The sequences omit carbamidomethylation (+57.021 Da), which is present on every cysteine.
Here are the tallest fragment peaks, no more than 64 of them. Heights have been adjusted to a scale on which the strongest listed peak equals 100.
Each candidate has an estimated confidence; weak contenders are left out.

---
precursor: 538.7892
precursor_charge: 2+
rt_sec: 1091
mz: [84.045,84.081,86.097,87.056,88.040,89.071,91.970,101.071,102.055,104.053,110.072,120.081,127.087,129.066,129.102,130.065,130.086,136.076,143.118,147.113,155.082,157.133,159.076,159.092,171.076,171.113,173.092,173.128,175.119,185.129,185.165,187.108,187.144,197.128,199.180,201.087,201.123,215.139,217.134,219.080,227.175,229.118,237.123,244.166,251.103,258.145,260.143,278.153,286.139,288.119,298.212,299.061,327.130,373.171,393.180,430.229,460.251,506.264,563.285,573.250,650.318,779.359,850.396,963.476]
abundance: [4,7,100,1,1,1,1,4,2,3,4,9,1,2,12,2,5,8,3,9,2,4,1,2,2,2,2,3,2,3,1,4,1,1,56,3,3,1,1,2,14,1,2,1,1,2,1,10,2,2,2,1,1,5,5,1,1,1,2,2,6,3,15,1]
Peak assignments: 147.113: y1+ +K | 278.153: y2+ +M | 393.180: y3+ +D | 506.264: y4+ +L | 563.285: y5+ +G | 650.318: y6+ +S | 779.359: y7+ +E | 850.396: y8+ +A | 963.476: y9+ +I | 227.175: b2+ +LI | 298.212: b3+ +A | 129.102: y1-H2O+ | 130.086: y1-NH3+ | 260.143: y2-H2O+ | 199.180: a2+ | 143.118: int. GL-CO | 157.133: int. IA-CO | 171.113: int. GL | 173.092: int. AE-CO | 185.129: int. IA | 201.087: int. AE | 201.123: int. LD-CO | 229.118: int. LD | 258.145: int. SGL | 286.139: int. GLD | 288.119: int. AES | 373.171: int. SGLD | 84.045: imm E-H2O | 84.081: imm K-NH3 | 86.097: imm L/I | 88.040: imm D | 102.055: imm E | 104.053: imm M
Proposed sequence: LIAESGLDMK
Certainty: high
PTMs: none; Calculated mass: 1075.5583 Da; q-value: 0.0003

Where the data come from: Digestion of the proteins employed trypsin. Instrument: Q Exactive (fragmentation by HCD).